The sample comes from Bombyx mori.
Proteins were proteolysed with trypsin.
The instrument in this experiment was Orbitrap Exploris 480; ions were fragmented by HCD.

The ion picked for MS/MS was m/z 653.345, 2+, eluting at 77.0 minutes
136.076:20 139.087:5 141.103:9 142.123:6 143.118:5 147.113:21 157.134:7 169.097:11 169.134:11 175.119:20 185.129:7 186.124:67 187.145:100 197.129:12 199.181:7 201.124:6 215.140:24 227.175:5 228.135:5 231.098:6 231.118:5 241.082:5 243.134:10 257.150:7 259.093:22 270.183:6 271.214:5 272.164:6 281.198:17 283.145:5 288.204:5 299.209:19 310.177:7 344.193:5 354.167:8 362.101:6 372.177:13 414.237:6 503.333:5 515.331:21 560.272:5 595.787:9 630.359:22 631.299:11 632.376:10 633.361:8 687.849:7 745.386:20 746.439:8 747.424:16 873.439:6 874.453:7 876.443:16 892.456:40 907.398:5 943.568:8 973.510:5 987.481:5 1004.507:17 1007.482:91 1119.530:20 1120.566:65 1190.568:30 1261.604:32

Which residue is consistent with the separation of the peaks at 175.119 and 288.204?
The residue matching the gap of 113.085 is leucine or isoleucine (L/I), residue mass 113.084.

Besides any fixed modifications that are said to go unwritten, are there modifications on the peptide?
None.

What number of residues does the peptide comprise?
11 residues.

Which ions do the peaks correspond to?
b2-NH3 at 169.10, y1 at 175.12, b2 at 186.12, LN internal at 228.14, a3 at 271.21, b3-H2O at 281.20, y2 at 288.20, b3 at 299.21, b4 at 414.24, y4 at 515.33, y5 at 630.36, y6 at 745.39, y7 at 892.46, y8 at 1007.48, y9 at 1120.57

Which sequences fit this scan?
GKIDFDDLNLR (confidence 99%)
Apparently also in the isolation window: TIEEILAADQEDESLRK (3+, m/z 654.00): y1 at 147.11, b2 at 215.14, y4 at 503.33, y5 at 632.38, y7 at 876.44, y8 at 1004.51, y9 at 1119.53, y10 at 1190.57, y11 at 1261.60